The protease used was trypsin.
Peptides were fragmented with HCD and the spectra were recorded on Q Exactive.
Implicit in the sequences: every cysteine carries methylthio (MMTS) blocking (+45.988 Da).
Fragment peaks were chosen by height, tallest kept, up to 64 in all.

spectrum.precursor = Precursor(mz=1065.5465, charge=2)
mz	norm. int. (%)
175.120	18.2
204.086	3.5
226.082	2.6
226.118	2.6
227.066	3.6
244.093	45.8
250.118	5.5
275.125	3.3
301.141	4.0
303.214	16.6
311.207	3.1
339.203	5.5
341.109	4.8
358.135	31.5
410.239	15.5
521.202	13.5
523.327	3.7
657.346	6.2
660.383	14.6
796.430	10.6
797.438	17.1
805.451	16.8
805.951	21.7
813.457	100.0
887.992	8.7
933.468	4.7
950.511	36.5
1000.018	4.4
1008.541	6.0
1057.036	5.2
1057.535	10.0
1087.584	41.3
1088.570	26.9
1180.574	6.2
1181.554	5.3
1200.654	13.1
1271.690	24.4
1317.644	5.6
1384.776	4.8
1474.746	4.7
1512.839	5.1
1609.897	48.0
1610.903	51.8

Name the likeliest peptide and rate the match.
DQNYPGAIAIHHPNVAEKR [almost certain, 99%]

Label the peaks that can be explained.
813.46 = y7, 1610.90 = y15 iso1, 1609.90 = y15, 244.09 = b2, 1087.58 = y9, 950.51 = y8, 358.14 = b3, 1271.69 = y11, 805.95 = y15²⁺ iso1, 175.12 = y1, 805.45 = y15²⁺, 303.21 = y2, 410.24 = PGAIA internal, 521.20 = b4, 1200.65 = y10, 796.43 = y7-NH3, 1057.54 = prec-NH3²⁺ iso1, 1180.57 = b11, 1317.64 = b12, 339.20 = PGAI internal, 1057.04 = prec-NH3²⁺, 1512.84 = y14, 1384.78 = y12, 341.11 = b3-NH3, 523.33 = PGAIAI internal, 227.07 = b2-NH3, 275.13 = HH internal, 226.08 = b2-H2O, 226.12 = PGA internal

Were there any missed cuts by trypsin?
Number missed: 1, directly after K18.

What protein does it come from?
Protease 1 (P15636, Achromobacter lyticus), residues 343 to 361.